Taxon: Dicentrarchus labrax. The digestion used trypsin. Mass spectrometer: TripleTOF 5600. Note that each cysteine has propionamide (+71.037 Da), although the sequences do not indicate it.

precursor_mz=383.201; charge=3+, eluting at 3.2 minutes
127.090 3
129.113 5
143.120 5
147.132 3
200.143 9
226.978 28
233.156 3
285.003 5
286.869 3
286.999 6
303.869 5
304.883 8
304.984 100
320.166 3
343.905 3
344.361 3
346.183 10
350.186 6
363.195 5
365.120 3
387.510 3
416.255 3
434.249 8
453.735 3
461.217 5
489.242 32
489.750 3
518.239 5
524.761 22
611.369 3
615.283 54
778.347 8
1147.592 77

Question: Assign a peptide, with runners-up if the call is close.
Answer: VAAKYPGDNGR (99%)

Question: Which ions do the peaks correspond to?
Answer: 129.113 R immonium, 143.120 a2, 346.183 y3, 489.242 y9++, 524.761 y10++, 615.283 y6, 778.347 y7

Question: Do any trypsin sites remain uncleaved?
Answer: Uncut after K4; total 1.

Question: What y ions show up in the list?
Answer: y3, y6, y7, y9 and y10.